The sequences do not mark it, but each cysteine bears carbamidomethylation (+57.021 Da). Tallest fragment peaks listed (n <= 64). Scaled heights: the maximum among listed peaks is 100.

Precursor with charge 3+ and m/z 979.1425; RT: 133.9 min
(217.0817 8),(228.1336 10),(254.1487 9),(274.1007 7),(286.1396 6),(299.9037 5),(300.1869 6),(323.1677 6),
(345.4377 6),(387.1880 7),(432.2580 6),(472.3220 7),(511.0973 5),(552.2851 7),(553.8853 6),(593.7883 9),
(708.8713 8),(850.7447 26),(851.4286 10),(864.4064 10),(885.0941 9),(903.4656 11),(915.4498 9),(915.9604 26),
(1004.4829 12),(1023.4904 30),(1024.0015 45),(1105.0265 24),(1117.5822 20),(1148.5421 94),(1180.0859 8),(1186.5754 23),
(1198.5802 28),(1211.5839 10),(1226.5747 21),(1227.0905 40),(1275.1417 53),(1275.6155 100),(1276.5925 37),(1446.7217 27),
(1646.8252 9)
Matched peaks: y(4) 472.3220, y(9)²⁺ 552.2851, y(12)²⁺ +ALE 708.8713, y(16)²⁺ 915.4498, y(18)²⁺ +SE 1023.4904, y(19)²⁺ +Y 1105.0265, y(20)²⁺ +S 1148.5421, y(22)²⁺ +GV 1226.5747, y(23)²⁺ +P 1275.1417, b(3) +LGD 286.1396, b(4) +T 387.1880, b(13) 1276.5925, internal PGV 254.1487, internal GDT 274.1007
Possible sequences:
- LGDTPGVSYSEVANEALECGREELAIR [fairly high]
Mods: only the fixed ones; Intensity explained: 40%; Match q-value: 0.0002; Species: Mytilus edulis; Residues the ladder does not order: L1-D3, G6-V7, S10-E11, V12-A13, N14-E15, A16-E18, C19-E23, L24-R27

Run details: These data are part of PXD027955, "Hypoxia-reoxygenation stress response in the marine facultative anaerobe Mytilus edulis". Taxon: Mytilus edulis. Recorded for this sample: material: digestive gland mitochondria; extract: phosphoprotein enrichment; treatment: hypoxia-reoxygenation (10 min anoxia, 15 min reoxygenation). Digestion was done with trypsin. The spectra were recorded on Q Exactive.